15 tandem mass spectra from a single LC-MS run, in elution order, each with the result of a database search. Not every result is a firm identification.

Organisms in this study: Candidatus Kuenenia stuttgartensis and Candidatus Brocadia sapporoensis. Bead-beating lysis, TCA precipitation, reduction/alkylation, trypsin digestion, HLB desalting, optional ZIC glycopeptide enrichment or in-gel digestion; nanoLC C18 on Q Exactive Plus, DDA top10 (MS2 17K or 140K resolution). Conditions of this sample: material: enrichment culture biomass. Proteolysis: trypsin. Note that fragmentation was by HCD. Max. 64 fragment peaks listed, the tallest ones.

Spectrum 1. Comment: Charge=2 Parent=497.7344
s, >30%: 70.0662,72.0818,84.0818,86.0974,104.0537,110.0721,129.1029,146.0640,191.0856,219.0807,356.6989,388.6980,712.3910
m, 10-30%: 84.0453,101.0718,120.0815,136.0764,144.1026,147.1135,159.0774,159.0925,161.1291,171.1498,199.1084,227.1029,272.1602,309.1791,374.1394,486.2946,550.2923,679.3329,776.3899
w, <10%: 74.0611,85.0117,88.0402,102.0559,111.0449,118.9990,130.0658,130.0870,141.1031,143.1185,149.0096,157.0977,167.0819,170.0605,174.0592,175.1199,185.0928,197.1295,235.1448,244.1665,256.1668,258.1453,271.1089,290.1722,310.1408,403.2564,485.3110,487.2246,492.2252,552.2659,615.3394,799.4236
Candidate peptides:
1. MSPEM[+15.9949]IE[+14.0157]K, 0.80
2. MSPEM[+15.9949]IEK[+14.0157], 0.10
Matched peaks (top candidate): Imm-P at 70.0662, Imm-E-18 at 84.0453, Imm-K-17 at 84.0818, Imm-L/I at 86.0974, Imm-E at 102.0559, Imm-M at 104.0537, y1-18 at 129.1029, y1-17 at 130.0870, y1 at 147.1135, a2 at 191.0856, b2 at 219.0807, y2-18 at 272.1602, y2 at 290.1722, y6-64^2 at 356.6989, int. PEM[+15.9949] at 374.1394, y6^2 at 388.6980, y3 at 403.2564, y4-64 at 486.2946, int. PEM[+15.9949]I at 487.2246, y4 at 550.2923, y5-64 at 615.3394, y5 at 679.3329, y6-64 at 712.3910, y6 at 776.3899, y7-64 at 799.4236

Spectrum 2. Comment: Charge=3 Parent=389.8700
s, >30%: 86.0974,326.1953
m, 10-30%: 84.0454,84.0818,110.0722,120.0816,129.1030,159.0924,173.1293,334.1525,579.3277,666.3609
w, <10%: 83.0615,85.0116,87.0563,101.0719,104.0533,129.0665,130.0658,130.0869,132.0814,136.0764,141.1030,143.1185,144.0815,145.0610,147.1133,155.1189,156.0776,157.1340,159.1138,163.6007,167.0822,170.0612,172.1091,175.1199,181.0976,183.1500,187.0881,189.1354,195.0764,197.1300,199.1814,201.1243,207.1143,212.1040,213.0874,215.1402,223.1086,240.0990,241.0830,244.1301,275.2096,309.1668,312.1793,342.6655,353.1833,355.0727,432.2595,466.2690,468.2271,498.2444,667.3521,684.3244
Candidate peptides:
1. QEIIWGDHR[+14.0157], 0.90
Intensity explained: 50%
Matched peaks: Imm-E-18 at 84.0454, Imm-L/I at 86.0974, a1 at 101.0719, Imm-H at 110.0722, Imm-W at 159.0924, y2^2 at 163.6007, y1-17 at 172.1091, y1 at 189.1354, b2-18 at 240.0990, b2-17 at 241.0830, y2-17 at 309.1668, y2 at 326.1953, y5-17^2 at 334.1525, y5^2 at 342.6655, b3-18 at 353.1833, b4-18 at 466.2690, y4 at 498.2444, y5 at 684.3244

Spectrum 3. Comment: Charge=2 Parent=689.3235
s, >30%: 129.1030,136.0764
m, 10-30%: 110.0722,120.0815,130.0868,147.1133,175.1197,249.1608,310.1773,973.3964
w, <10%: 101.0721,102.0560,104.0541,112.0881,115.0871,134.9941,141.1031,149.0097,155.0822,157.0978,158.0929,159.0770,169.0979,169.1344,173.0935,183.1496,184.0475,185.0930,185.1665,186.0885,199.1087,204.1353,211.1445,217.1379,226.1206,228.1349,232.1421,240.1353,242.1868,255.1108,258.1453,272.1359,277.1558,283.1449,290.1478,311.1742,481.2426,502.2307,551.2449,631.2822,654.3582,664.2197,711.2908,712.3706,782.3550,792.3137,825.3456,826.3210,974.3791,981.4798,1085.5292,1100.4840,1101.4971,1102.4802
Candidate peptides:
1. YLKFDN[+0.9840]DGNYK, 0.90
2. YLKFDNDGN[+0.9840]YK, 0.05
Intensity explained: 58%
Matched peaks (top candidate): Imm-F at 120.0815, y1-18 at 129.1030, y1-17 at 130.0868, Imm-Y at 136.0764, y1 at 147.1133, a2 at 249.1608, b2 at 277.1558, y2 at 310.1773, y4 at 481.2426, y9^2 at 551.2449, y6 at 711.2908, y7 at 826.3210, y8 at 973.3964, y9 at 1101.4971

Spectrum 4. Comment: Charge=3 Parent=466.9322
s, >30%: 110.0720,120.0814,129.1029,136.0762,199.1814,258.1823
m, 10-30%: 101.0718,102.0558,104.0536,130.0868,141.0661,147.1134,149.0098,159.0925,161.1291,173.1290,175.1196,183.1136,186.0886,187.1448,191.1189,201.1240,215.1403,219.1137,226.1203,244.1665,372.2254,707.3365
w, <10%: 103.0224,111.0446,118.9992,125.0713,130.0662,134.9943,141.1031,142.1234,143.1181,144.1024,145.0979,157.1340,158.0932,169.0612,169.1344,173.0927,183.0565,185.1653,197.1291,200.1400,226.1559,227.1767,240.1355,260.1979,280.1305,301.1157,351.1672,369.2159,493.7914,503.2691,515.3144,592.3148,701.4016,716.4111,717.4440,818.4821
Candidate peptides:
1. ANQVTALWKE[+14.0157]PK, 0.35
Matched peaks: Imm-Q at 101.0718, y1-18 at 129.1029, y1-17 at 130.0868, y1 at 147.1134, a2 at 158.0932, Imm-W at 159.0925, b2-17 at 169.0612, b2 at 186.0886, y2-18 at 226.1559, y2 at 244.1665, y3-18 at 369.2159, y8^2 at 493.7914, y5 at 701.4016

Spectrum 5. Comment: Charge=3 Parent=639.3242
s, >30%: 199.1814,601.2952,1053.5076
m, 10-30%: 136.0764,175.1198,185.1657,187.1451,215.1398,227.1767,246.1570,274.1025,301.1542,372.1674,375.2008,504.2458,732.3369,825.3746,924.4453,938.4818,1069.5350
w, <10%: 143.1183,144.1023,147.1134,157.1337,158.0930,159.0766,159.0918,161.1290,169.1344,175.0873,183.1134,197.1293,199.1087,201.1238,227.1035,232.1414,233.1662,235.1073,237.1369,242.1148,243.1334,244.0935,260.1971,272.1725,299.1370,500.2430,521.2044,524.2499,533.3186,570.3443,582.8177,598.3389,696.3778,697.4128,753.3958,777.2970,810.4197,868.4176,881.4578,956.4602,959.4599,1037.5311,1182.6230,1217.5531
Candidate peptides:
1. IIAYHVEEGGIMPEEAR picked at isotope +2, 0.99
Intensity explained: 54%
Matched peaks: Imm-Y at 136.0764, y1-17 at 158.0930, y1 at 175.1198, int. PE-28 at 199.1087, a2 at 199.1814, int. PE at 227.1035, b2 at 227.1767, int. AY at 235.1073, int. HV at 237.1369, int. EGG at 244.0935, y2 at 246.1570, y5^2 at 301.1542, int. AYH at 372.1674, y3 at 375.2008, y4 at 504.2458, a5 at 570.3443, b5 at 598.3389, y5 at 601.2952, b6 at 697.4128, y6 at 732.3369, y9 at 959.4599, b10 at 1069.5350, b11 at 1182.6230, y11 at 1217.5531

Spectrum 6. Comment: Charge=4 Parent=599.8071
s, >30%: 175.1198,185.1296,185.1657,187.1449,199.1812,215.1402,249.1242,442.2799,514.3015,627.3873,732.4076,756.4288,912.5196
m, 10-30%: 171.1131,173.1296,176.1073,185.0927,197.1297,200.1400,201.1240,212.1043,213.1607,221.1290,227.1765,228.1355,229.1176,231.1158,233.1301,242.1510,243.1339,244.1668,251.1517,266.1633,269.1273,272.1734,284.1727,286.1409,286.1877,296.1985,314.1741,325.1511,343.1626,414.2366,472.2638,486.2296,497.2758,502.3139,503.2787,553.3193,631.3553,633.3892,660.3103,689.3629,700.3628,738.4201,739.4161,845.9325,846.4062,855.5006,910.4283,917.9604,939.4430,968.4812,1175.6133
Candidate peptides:
1. ALEFTGSPFRN[+0.9840]ADGSLTEAQKR, 0.80
Matched peaks: y1 at 175.1198, b2 at 185.1296, y2-17 at 286.1877, b3 at 314.1741, int. TGSP at 343.1626, y7-18^2 at 414.2366, y4 at 502.3139, y5 at 631.3553, y6 at 732.4076, y15^2 at 845.9325, y17^2 at 917.9604, b18-17^2 at 939.4430, y18^2 at 968.4812, y11 at 1175.6133

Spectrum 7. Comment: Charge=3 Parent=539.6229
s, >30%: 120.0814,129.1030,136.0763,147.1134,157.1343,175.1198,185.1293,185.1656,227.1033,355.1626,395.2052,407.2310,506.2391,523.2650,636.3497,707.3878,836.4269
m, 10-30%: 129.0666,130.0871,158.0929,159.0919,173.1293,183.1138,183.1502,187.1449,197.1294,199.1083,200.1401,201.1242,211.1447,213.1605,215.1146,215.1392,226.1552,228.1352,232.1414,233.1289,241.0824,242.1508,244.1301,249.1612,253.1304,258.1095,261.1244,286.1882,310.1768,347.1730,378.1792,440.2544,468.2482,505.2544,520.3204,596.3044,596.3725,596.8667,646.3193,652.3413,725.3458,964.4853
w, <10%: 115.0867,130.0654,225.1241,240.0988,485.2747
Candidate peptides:
1. LAPEQIQEAIQYGR picked at isotope +1, 0.99
Intensity explained: 49%
Matched peaks: Imm-Y at 136.0763, a2 at 157.1343, y1-17 at 158.0929, y1 at 175.1198, b2 at 185.1293, y2-17 at 215.1146, y2 at 232.1414, int. PEQ at 355.1626, y3-17 at 378.1792, y3 at 395.2052, int. PEQI at 468.2482, y4-18 at 505.2544, y4-17 at 506.2391, y4 at 523.2650, int. PEQIQ at 596.3044, y5 at 636.3497, y6 at 707.3878, int. PEQIQE at 725.3458, y7 at 836.4269, y8 at 964.4853

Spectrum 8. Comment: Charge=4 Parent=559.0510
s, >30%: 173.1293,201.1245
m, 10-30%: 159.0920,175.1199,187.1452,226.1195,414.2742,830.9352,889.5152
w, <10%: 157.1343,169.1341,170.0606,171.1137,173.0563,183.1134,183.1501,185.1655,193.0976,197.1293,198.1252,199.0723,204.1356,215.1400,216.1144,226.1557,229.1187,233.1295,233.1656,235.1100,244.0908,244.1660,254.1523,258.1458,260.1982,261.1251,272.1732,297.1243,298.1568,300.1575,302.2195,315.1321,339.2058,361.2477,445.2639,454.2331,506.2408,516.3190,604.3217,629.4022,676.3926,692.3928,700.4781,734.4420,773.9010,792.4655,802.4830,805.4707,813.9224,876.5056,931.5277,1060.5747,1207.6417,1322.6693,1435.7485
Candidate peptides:
1. SLGWKPQIDFEEGLRDTIK picked at isotope +1, 0.99
Intensity explained: 58%
Matched peaks: Imm-W at 159.0920, int. LG at 171.1137, a2 at 173.1293, b2-18 at 183.1134, int. TI-28 at 187.1452, int. TI-18 at 197.1293, int. PQ-28 at 198.1252, b2 at 201.1245, int. TI at 215.1400, int. PQ at 226.1195, int. KP at 226.1557, int. ID at 229.1187, b3 at 258.1458, y2 at 260.1982, int. EGL at 300.1575, int. PQI at 339.2058, y3 at 361.2477, int. PQID at 454.2331, y10^2 at 604.3217, y13-17^2 at 773.9010, y7 at 802.4830, y14^2 at 830.9352, y8 at 931.5277, y9 at 1060.5747, y10 at 1207.6417, y11 at 1322.6693, y12 at 1435.7485

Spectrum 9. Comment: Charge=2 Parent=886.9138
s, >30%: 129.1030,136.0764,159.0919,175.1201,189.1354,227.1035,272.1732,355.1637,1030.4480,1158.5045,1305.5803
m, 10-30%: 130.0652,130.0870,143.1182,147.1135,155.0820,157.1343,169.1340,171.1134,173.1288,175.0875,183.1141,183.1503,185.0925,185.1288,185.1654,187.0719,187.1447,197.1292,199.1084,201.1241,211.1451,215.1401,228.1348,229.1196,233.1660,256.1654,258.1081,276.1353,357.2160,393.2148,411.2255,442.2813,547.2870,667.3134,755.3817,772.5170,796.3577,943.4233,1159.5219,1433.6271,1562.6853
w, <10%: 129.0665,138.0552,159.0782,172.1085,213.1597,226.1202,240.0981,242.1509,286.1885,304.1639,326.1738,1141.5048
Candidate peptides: unknown

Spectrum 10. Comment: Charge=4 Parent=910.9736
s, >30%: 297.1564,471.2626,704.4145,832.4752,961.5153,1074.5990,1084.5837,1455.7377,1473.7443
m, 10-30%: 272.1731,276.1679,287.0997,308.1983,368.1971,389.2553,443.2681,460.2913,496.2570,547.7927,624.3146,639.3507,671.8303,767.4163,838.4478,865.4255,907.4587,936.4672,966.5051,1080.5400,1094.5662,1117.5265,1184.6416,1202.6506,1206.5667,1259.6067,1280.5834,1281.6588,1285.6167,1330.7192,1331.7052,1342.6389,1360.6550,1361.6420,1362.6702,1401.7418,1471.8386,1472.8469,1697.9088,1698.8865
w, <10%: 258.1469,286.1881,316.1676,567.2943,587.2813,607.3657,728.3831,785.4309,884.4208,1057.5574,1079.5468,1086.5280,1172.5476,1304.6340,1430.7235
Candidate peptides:
1. GISGYSQTISHQTIPPLYPAQAQQIEQPFAISR[+14.0157], 0.85
Intensity explained: 67%
Matched peaks: b3 at 258.1469, y2 at 276.1679, b4-18 at 297.1564, int. IPP at 308.1983, int. PFA at 316.1676, int. PAQA at 368.1971, y3 at 389.2553, y4-17 at 443.2681, y4 at 460.2913, int. PPLY at 471.2626, int. PAQAQ at 496.2570, y5 at 607.3657, int. PAQAQQ at 624.3146, int. PPLYPA at 639.3507, b13-18^2 at 671.8303, y6 at 704.4145, y7 at 832.4752, b9 at 907.4587, y8 at 961.5153, y9 at 1074.5990, y19^2 at 1084.5837, y10-18 at 1184.6416, y10 at 1202.6506, b12 at 1259.6067, y11 at 1330.7192, b25-18^2 at 1331.7052, b13-18 at 1342.6389, b13 at 1360.6550, y12 at 1401.7418, b14-18 at 1455.7377, b14 at 1473.7443, y15 at 1697.9088

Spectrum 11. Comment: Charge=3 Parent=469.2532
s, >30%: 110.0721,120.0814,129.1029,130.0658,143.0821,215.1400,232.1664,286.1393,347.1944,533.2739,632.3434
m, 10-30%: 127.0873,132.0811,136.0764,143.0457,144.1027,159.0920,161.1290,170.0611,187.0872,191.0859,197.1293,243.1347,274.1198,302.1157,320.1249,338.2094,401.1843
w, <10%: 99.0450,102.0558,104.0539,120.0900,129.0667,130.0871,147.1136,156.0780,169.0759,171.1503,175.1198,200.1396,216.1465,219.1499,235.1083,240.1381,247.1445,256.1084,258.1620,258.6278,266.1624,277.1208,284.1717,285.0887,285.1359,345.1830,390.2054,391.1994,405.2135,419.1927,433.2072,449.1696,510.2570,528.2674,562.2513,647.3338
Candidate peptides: unassigned

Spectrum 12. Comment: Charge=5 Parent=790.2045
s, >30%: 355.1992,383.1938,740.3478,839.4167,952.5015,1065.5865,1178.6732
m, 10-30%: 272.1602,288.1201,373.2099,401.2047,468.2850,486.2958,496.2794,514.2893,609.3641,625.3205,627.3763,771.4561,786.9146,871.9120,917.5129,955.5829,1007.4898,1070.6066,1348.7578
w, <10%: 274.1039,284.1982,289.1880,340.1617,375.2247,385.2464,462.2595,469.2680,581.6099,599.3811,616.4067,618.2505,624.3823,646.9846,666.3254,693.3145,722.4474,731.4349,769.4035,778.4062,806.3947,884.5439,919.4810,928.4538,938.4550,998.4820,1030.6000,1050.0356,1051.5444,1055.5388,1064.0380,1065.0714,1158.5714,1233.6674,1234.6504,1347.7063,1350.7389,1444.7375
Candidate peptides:
1. SADQANLDVLKDADKGIVDTSSEPQNYDAIFNHLLK picked at isotope +2, 0.85
Intensity explained: 11%
Matched peaks: b3 at 274.1039, y5 at 624.3823, y6 at 771.4561, y13-17^2 at 778.4062, y13^2 at 786.9146, y7 at 884.5439, y16^2 at 938.4550, y8 at 955.5829, y9 at 1070.6066, y10 at 1233.6674, y11 at 1347.7063

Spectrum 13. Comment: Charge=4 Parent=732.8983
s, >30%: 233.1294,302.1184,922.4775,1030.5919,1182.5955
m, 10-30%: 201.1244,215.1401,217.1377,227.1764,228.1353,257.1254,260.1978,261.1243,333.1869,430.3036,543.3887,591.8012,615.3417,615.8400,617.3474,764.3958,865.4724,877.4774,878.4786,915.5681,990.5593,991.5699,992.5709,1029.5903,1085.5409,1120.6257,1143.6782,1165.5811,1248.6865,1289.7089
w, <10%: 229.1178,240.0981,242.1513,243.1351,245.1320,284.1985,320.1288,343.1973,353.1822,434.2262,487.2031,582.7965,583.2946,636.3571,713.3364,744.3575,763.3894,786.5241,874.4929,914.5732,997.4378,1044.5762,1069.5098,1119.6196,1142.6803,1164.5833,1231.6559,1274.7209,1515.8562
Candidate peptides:
1. ILAGPLIHDIGTSIGGMVPYGTFNQTVR picked at isotope +1, 0.90
Intensity explained: 32%
Matched peaks: b2 at 227.1764, int. IGG at 228.1353, int. LAG at 242.1513, y10-18^2 at 582.7965, y10-18^2 13C at 583.2946, y10^2 at 591.8012, y8 at 922.4775, y9 at 1085.5409, y10-18 at 1164.5833, y10-18 13C at 1165.5811, y10 at 1182.5955, b16 at 1515.8562

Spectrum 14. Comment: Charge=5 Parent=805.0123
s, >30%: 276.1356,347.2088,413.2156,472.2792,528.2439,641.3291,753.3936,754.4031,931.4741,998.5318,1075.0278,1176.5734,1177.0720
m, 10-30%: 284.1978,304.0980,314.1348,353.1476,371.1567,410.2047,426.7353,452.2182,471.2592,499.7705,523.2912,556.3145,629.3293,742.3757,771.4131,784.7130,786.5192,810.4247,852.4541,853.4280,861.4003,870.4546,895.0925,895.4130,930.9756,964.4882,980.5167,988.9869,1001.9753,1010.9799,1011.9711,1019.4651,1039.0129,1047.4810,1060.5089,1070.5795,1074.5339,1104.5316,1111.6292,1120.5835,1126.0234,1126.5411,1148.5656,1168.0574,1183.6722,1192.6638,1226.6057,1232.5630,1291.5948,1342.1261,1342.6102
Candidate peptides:
1. VALQNSASVAGLLLTTETMVTEYKEDEDEKIIN[+0.9840]GSIH picked at isotope +1, 0.90
Intensity explained: 49%
Matched peaks: b3 at 284.1978, y4 at 413.2156, y5 at 528.2439, y6 at 641.3291, b8-18 at 753.3936, y7 at 754.4031, b8 at 771.4131, y20^3 at 784.7130, b9-18 at 852.4541, b9-17 at 853.4280, y22^3 at 861.4003, b9 at 870.4546, y23^3 at 895.0925, b11-18 at 980.5167, b11 at 998.5318, y17-18^2 at 1001.9753, y17^2 at 1010.9799, y18^2 at 1060.5089, b12 at 1111.6292, y19^2 at 1126.0234, y20-17^2 at 1168.0574, y20^2 at 1176.5734, y20^2 13C at 1177.0720, y21-17^2 at 1232.5630, y22^2 at 1291.5948, y23^2 at 1342.1261

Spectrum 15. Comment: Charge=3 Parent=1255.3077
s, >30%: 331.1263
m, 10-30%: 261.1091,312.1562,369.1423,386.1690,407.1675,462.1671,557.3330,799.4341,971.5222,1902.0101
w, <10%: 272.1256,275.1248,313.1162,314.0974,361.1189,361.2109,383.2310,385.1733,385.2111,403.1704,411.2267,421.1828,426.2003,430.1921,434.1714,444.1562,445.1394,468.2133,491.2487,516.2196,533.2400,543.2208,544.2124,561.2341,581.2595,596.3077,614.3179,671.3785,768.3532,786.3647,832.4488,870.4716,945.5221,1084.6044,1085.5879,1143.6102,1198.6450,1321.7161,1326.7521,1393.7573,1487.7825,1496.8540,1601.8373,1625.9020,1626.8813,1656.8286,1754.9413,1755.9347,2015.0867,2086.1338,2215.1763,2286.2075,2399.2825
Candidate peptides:
1. TNDMVGDGTSTATILAEAIFEEGLKNITAGANPVDVK picked at isotope +1, 0.99
Intensity explained: 72%
Matched peaks: int. VGD at 272.1256, int. PVD at 312.1562, b3-18 at 313.1162, b3-17 at 314.0974, b3 at 331.1263, int. NDM at 361.1189, y3 at 361.2109, int. LAEA at 385.2111, int. DMVG at 403.1704, int. PVDV at 411.2267, int. NPVD at 426.2003, a4 at 434.1714, b4-18 at 444.1562, b4-17 at 445.1394, b4 at 462.1671, a5 at 533.2400, b5-18 at 543.2208, b5-17 at 544.2124, y5 at 557.3330, b5 at 561.2341, y6 at 671.3785, y8 at 799.4341, y9 at 870.4716, y10 at 971.5222, y11 at 1084.6044, y22^2 at 1143.6102, y12 at 1198.6450, y13 at 1326.7521, y15 at 1496.8540, y32^2 at 1601.8373, y16 at 1625.9020, y17 at 1754.9413, y17 13C at 1755.9347, y18 at 1902.0101, y19 at 2015.0867, y20 at 2086.1338, y21 at 2215.1763, y22 at 2286.2075, y23 at 2399.2825